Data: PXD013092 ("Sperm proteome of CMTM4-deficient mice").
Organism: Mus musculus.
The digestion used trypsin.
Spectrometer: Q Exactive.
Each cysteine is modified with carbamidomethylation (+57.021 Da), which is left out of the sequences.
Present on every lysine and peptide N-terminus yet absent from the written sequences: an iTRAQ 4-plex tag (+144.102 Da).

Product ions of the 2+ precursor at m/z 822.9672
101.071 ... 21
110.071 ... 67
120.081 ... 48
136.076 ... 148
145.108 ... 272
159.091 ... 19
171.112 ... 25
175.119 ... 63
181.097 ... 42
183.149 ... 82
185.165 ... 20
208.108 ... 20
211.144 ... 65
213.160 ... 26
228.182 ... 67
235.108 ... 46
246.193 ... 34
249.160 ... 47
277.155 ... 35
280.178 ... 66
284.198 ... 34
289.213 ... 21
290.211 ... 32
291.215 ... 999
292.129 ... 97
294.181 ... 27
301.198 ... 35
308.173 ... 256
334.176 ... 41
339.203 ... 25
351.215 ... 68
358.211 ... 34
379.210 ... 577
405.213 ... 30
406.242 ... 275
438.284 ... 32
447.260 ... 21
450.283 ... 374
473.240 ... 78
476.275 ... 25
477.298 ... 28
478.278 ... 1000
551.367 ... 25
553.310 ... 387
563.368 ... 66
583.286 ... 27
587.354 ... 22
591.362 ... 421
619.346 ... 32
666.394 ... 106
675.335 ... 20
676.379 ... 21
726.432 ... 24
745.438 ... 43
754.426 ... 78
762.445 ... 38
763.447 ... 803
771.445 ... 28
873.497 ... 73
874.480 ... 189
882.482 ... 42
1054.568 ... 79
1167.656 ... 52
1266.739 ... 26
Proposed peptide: YAVLYQPLFDK
Assignment confidence: high, 99%
Other candidates: -
Mods: only the fixed ones
Theoretical neutral mass: 1643.9167 Da
Precursor mass error: +1.9 ppm
Bonds covered: 10 of 10
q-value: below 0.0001
From protein: Nucleosome assembly protein 1-like 1 (Nap1l1, P28656)
Location: 106-116
Residues the ladder does not order: none
Fragment matches: 291.215 = y1 | 406.242 = y2 | 553.310 = y3 | 666.394 = y4 | 763.447 = y5 | 1054.568 = y7 | 1167.656 = y8 | 308.173 = b1 | 379.210 = b2 | 478.278 = b3 | 591.362 = b4 | 754.426 = b5 | 882.482 = b6 | 745.438 = y5-H2O | 873.497 = y6-H2O | 874.480 = y6-NH3 | 280.178 = a1 | 351.215 = a2 | 450.283 = a3 | 563.368 = a4 | 726.432 = a5 | 171.112 = internal-AV | 183.149 = internal-PL-CO | 185.165 = internal-VL-CO | 211.144 = internal-PL | 213.160 = internal-VL | 249.160 = internal-LY-CO | 277.155 = internal-LY | 284.198 = internal-AVL | 292.129 = internal-YQ | 339.203 = internal-QPL | 358.211 = internal-PLF | 405.213 = internal-LYQ | 447.260 = internal-AVLY | 473.240 = internal-PLFD | 101.071 = Q immonium | 120.081 = F immonium | 136.076 = Y immonium | 145.108 = tag ion